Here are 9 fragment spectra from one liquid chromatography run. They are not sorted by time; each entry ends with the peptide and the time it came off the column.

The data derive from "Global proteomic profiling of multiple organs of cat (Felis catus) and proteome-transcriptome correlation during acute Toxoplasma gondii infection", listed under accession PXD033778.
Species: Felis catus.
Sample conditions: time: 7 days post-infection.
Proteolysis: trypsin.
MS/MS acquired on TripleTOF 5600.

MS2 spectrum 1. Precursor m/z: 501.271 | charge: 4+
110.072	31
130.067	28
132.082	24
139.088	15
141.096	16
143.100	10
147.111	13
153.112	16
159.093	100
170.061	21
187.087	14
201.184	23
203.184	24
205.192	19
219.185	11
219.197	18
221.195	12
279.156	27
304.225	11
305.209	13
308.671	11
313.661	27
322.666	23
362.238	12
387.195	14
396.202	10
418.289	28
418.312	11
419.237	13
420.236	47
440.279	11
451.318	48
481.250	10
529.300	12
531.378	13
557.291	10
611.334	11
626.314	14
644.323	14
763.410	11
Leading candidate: [iTRAQ8plex]-DHSFLGFEWQK[iTRAQ8plex]
Assignment confidence: 0.99
What each peak is:
110.072	31	H immonium
130.067	28	?
132.082	24	?
139.088	15	?
141.096	16	?
143.100	10	?
147.111	13	?
153.112	16	?
159.093	100	W immonium
170.061	21	?
187.087	14	?
201.184	23	?
203.184	24	?
205.192	19	?
219.185	11	?
219.197	18	?
221.195	12	?
279.156	27	b2^2
304.225	11	?
305.209	13	whole tag
308.671	11	?
313.661	27	b3-H2O^2
322.666	23	b3^2
362.238	12	?
387.195	14	b4-H2O^2
396.202	10	b4^2
418.289	28	?
418.312	11	?
419.237	13	?
420.236	47	b1
440.279	11	?
451.318	48	y1
481.250	10	b6^2
529.300	12	a2
531.378	13	?
557.291	10	b2
611.334	11	?
626.314	14	b3-H2O
644.323	14	b3
763.410	11	?
RT (min): 40.2

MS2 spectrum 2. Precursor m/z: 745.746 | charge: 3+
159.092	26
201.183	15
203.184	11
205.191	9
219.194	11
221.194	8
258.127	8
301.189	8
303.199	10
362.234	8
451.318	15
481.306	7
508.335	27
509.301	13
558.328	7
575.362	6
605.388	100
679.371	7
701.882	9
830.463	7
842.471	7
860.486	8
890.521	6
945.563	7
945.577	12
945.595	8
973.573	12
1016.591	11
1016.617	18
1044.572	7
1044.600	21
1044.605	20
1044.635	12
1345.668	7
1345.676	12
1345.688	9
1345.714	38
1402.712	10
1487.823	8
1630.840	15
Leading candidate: [iTRAQ8plex]-NRPTSIAWDGLDPGK[iTRAQ8plex]
Assignment confidence: 0.99
What each peak is:
159.092	26	W immonium
201.183	15	?
203.184	11	?
205.191	9	?
219.194	11	?
221.194	8	?
258.127	8	?
301.189	8	?
303.199	10	y3^2
362.234	8	?
451.318	15	y1
481.306	7	?
508.335	27	y2
509.301	13	?
558.328	7	b2-NH3
575.362	6	b2
605.388	100	y3
679.371	7	y10-H2O^2
701.882	9	?
830.463	7	?
842.471	7	b5-H2O
860.486	8	b5
890.521	6	y6
945.563	7	?
945.577	12	a6
945.595	8	?
973.573	12	b6
1016.591	11	?
1016.617	18	a7
1044.572	7	?
1044.600	21	?
1044.605	20	b7
1044.635	12	?
1345.668	7	?
1345.676	12	?
1345.688	9	?
1345.714	38	b9
1402.712	10	b10
1487.823	8	?
1630.840	15	b12
RT (min): 32.2

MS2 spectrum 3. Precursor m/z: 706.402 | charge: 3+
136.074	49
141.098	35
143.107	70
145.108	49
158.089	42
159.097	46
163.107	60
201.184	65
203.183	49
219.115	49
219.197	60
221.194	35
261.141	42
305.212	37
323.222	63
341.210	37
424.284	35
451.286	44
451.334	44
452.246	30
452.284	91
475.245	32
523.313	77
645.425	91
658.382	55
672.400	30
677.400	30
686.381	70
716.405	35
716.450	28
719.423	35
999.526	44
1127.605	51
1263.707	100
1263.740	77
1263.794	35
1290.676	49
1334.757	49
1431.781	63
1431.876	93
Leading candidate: [iTRAQ8plex]-FAYPAPYTTRPPK[iTRAQ8plex]
Assignment confidence: 0.99
What each peak is:
136.074	49	Y immonium
141.098	35	?
143.107	70	?
145.108	49	?
158.089	42	?
159.097	46	?
163.107	60	?
201.184	65	?
203.183	49	?
219.115	49	?
219.197	60	?
221.194	35	?
261.141	42	?
305.212	37	whole tag
323.222	63	y3^2
341.210	37	?
424.284	35	a1
451.286	44	?
451.334	44	?
452.246	30	?
452.284	91	b1
475.245	32	?
523.313	77	b2
645.425	91	y3
658.382	55	a3
672.400	30	?
677.400	30	?
686.381	70	b3
716.405	35	y10^2
716.450	28	?
719.423	35	?
999.526	44	?
1127.605	51	?
1263.707	100	?
1263.740	77	y8
1263.794	35	?
1290.676	49	?
1334.757	49	y9
1431.781	63	?
1431.876	93	?
RT (min): 30.4

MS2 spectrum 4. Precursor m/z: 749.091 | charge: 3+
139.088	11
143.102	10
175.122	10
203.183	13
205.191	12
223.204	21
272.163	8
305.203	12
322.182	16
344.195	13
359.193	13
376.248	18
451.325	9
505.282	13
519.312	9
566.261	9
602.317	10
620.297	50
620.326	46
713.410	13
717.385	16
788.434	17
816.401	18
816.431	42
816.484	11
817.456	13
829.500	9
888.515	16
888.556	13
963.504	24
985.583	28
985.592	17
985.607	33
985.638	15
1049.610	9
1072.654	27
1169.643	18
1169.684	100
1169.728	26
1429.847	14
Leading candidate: [iTRAQ8plex]-AEDPVFLPSPPSK[iTRAQ8plex]PR
Assignment confidence: 0.99
What each peak is:
139.088	11	?
143.102	10	?
175.122	10	y1
203.183	13	?
205.191	12	?
223.204	21	?
272.163	8	?
305.203	12	?
322.182	16	?
344.195	13	PVF internal
359.193	13	?
376.248	18	b1
451.325	9	?
505.282	13	?
519.312	9	?
566.261	9	?
602.317	10	b3-H2O
620.297	50	?
620.326	46	b3
713.410	13	?
717.385	16	b4
788.434	17	?
816.401	18	?
816.431	42	b5
816.484	11	?
817.456	13	?
829.500	9	?
888.515	16	?
888.556	13	y5
963.504	24	b6
985.583	28	?
985.592	17	?
985.607	33	y6
985.638	15	?
1049.610	9	?
1072.654	27	y7
1169.643	18	?
1169.684	100	y8
1169.728	26	?
1429.847	14	y10
RT (min): 31.8

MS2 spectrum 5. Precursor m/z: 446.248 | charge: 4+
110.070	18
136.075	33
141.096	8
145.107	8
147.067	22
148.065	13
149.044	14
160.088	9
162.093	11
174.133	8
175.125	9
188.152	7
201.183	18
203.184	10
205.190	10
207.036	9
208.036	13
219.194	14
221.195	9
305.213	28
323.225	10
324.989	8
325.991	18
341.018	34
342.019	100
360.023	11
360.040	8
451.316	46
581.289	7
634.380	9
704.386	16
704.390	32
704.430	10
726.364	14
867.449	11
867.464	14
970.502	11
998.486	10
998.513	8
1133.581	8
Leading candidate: [iTRAQ8plex]-RQDYMYAVK[iTRAQ8plex]
Assignment confidence: 0.99
What each peak is:
110.070	18	?
136.075	33	Y immonium
141.096	8	?
145.107	8	?
147.067	22	?
148.065	13	?
149.044	14	?
160.088	9	?
162.093	11	?
174.133	8	?
175.125	9	?
188.152	7	?
201.183	18	?
203.184	10	?
205.190	10	?
207.036	9	?
208.036	13	?
219.194	14	?
221.195	9	?
305.213	28	whole tag
323.225	10	?
324.989	8	?
325.991	18	?
341.018	34	?
342.019	100	?
360.023	11	?
360.040	8	?
451.316	46	y1
581.289	7	b6^2
634.380	9	?
704.386	16	?
704.390	32	b3
704.430	10	?
726.364	14	?
867.449	11	?
867.464	14	b4
970.502	11	?
998.486	10	?
998.513	8	b5
1133.581	8	?
RT (min): 24.7

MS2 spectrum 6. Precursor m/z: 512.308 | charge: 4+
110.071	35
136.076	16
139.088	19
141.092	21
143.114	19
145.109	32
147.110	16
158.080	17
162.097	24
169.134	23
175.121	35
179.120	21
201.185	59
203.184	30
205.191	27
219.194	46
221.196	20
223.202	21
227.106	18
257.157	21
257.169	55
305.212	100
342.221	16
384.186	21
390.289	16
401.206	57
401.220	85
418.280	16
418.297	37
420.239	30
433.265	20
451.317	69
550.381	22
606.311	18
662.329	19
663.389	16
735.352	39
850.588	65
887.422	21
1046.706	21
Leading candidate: [iTRAQ8plex]-LK[iTRAQ8plex]PVIGVNTDPER
Assignment confidence: 0.99
What each peak is:
110.071	35	?
136.076	16	?
139.088	19	?
141.092	21	?
143.114	19	?
145.109	32	?
147.110	16	?
158.080	17	?
162.097	24	?
169.134	23	?
175.121	35	y1
179.120	21	?
201.185	59	?
203.184	30	?
205.191	27	?
219.194	46	?
221.196	20	?
223.202	21	?
227.106	18	?
257.157	21	?
257.169	55	?
305.212	100	whole tag
342.221	16	?
384.186	21	y3-NH3
390.289	16	?
401.206	57	?
401.220	85	y3
418.280	16	?
418.297	37	b1
420.239	30	?
433.265	20	?
451.317	69	?
550.381	22	?
606.311	18	?
662.329	19	?
663.389	16	?
735.352	39	?
850.588	65	b2
887.422	21	y8
1046.706	21	b4
RT (min): 29.2

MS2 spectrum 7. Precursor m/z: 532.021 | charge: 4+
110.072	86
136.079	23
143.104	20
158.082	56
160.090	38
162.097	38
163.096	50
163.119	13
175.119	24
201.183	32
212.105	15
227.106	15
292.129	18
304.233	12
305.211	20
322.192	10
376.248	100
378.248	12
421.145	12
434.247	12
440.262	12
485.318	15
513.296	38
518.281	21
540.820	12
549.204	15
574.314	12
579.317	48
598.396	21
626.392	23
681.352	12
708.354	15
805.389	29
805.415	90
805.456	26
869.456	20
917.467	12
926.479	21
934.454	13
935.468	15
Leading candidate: [iTRAQ8plex]-AHLQDGHQEPEYQIR
Assignment confidence: 0.99
What each peak is:
110.072	86	H immonium
136.079	23	?
143.104	20	?
158.082	56	?
160.090	38	?
162.097	38	?
163.096	50	?
163.119	13	?
175.119	24	y1
201.183	32	?
212.105	15	?
227.106	15	?
292.129	18	YQ internal
304.233	12	?
305.211	20	whole tag
322.192	10	?
376.248	100	b1
378.248	12	?
421.145	12	?
434.247	12	?
440.262	12	?
485.318	15	a2
513.296	38	b2
518.281	21	?
540.820	12	?
549.204	15	?
574.314	12	?
579.317	48	y4
598.396	21	a3
626.392	23	b3
681.352	12	?
708.354	15	y5
805.389	29	?
805.415	90	y6
805.456	26	?
869.456	20	b5
917.467	12	?
926.479	21	b6
934.454	13	y7
935.468	15	?
RT (min): 18.5

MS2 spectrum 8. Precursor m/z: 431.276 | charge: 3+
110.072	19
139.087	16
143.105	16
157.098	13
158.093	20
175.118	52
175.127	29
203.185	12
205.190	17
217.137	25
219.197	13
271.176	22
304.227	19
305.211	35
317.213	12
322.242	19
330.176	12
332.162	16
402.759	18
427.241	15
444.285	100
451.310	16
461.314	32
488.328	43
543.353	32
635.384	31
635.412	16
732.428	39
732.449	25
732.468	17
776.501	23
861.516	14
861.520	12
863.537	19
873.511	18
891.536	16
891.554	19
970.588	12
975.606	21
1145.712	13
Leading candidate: [iTRAQ8plex]-RVPFSLLR
Assignment confidence: 0.99
What each peak is:
110.072	19	?
139.087	16	?
143.105	16	?
157.098	13	?
158.093	20	y1-NH3
175.118	52	y1
175.127	29	?
203.185	12	?
205.190	17	?
217.137	25	?
219.197	13	?
271.176	22	y2-NH3
304.227	19	?
305.211	35	whole tag
317.213	12	?
322.242	19	?
330.176	12	?
332.162	16	PFS internal
402.759	18	b4^2
427.241	15	?
444.285	100	?
451.310	16	?
461.314	32	b1
488.328	43	y4
543.353	32	b2-NH3
635.384	31	y5
635.412	16	?
732.428	39	?
732.449	25	y6
732.468	17	?
776.501	23	?
861.516	14	?
861.520	12	?
863.537	19	a5
873.511	18	b5-H2O
891.536	16	b5
891.554	19	?
970.588	12	?
975.606	21	?
1145.712	13	?
RT (min): 35.2

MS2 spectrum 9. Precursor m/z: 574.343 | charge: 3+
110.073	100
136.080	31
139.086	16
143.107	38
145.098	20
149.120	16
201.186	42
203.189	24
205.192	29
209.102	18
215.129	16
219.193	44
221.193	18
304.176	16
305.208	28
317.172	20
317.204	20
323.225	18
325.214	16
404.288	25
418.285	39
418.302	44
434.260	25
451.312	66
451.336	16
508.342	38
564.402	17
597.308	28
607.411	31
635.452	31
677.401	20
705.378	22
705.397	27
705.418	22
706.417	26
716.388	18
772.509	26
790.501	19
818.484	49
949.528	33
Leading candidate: [iTRAQ8plex]-ITGEIMHALK[iTRAQ8plex]
Assignment confidence: 0.99
What each peak is:
110.073	100	H immonium
136.080	31	?
139.086	16	?
143.107	38	?
145.098	20	?
149.120	16	?
201.186	42	?
203.189	24	?
205.192	29	?
209.102	18	?
215.129	16	?
219.193	44	?
221.193	18	?
304.176	16	?
305.208	28	?
317.172	20	?
317.204	20	?
323.225	18	?
325.214	16	?
404.288	25	?
418.285	39	?
418.302	44	b1
434.260	25	?
451.312	66	y1
451.336	16	?
508.342	38	?
564.402	17	y2
597.308	28	?
607.411	31	?
635.452	31	y3
677.401	20	?
705.378	22	?
705.397	27	?
705.418	22	b4
706.417	26	?
716.388	18	?
772.509	26	y4
790.501	19	a5
818.484	49	b5
949.528	33	b6
RT (min): 41.4